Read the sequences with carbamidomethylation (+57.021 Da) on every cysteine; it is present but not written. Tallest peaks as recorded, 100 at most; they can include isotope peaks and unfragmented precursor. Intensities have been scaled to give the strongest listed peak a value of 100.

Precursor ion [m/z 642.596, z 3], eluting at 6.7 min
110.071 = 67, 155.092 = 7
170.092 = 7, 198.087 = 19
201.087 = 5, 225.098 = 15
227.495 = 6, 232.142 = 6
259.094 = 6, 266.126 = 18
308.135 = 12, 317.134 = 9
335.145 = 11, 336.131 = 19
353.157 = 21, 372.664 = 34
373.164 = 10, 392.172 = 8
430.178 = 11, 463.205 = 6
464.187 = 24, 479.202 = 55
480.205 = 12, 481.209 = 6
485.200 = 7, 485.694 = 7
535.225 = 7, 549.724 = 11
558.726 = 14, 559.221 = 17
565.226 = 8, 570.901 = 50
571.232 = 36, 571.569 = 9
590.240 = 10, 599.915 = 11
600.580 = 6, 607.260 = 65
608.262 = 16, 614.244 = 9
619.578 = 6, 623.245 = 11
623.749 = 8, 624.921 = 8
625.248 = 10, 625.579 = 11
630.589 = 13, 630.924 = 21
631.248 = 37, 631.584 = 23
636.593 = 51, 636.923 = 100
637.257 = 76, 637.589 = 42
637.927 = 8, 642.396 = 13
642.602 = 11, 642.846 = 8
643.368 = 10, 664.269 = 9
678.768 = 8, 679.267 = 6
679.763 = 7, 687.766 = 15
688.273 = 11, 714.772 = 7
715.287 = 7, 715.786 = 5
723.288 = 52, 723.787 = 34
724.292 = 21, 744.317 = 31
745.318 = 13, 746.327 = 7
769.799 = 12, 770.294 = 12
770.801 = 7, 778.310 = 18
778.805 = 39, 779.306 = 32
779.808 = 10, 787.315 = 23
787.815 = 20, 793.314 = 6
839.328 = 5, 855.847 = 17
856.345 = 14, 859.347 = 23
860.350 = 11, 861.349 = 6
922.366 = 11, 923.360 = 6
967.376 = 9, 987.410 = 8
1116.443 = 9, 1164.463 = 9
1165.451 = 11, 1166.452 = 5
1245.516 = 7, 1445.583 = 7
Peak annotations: 636.923 [parent-NH3+++], 637.257 [parent-NH3+++ M+1], 110.071 [Imm-H], 607.260 [y5], 479.202 [y4], 723.288 [y12++], 636.593 [parent-H2O+++], 570.901 [y14+++], 637.589 [parent-NH3+++ M+2], 778.805 [y13-NH3++], 571.232 [y14+++ M+1], 372.664 [y6++], 723.787 [y12++ M+1], 779.306 [y13-NH3++ M+1], 744.317 [y6], 464.187 [b4-NH3], 859.347 [y7], 787.315 [y13++], 724.292 [y12++ M+2], 353.157 [b3], 787.815 [y13++ M+1], 198.087 [b2-H2O], 336.131 [b3-NH3], 778.310 [y13-H2O++], 266.126 [int(HQ)], 855.847 [y14++], 608.262 [y5 M+1], 225.098 [int(SH)], 687.766 [y11++], 856.345 [y14++ M+1], 558.726 [y9++], 745.318 [y6 M+1], 480.205 [y4 M+1], 335.145 [b3-H2O], 623.245 [y10++], 1165.451 [b10-NH3], 860.350 [y7 M+1], 688.273 [y11++ M+1], 549.724 [y9-H2O++], 599.915 [y15+++], 430.178 [y7++], 922.366 [b8-NH3], 642.602 [parent+++], 373.164 [y6++ M+1], 590.240 [y5-NH3], 779.808 [y13-NH3++ M+2], 1116.443 [y9], 571.569 [y14+++ M+2], 614.244 [y10-H2O++], 664.269 [b6-NH3], 1164.463 [b10-H2O], 987.410 [y8], 392.172 [y3], 678.768 [y11-H2O++], 623.749 [y10++ M+1], 637.927 [parent-NH3+++ M+3], 535.225 [b5-NH3], 679.763 [y11-H2O++ M+2], 1445.583 [y12], 714.772 [y12-NH3++], 746.327 [y6 M+2], 485.200 [y8-H2O++], 485.694 [y8-NH3++], 715.287 [b12-H2O++], 793.314 [b7-NH3], 861.349 [y7 M+2], 463.205 [b4-H2O], 679.267 [y11-H2O++ M+1], 232.142 [y2], 481.209 [y4 M+2], 259.094 [int(EE)], 839.328 [b14-NH3++], 201.087 [int(AE)], 1166.452 [b10-NH3 M+1], 715.786 [b12-H2O++ M+1]
Leading candidate: QSHQAEEEQDHQSCGR [99%]
Modified residues: only the fixed ones
Molecular formula: C73H112N28O32S
Calculated monoisotopic mass: 1924.7718 Da
Intensity explained: 83%
Backbone bonds with an ion: 14 of 15
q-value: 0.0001
Protein: Repetin (RPTN, A0A3Q1M4I0)
Precursor neutral mass: 1924.766 Da
Residues the ladder does not order: G15-R16

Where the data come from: The sample was prepared from Bos taurus. Conditions of this sample: strain: Holstein; material: rumen epithelium. The protease used was trypsin. Spectra from Q Exactive HF, fragmentation method HCD.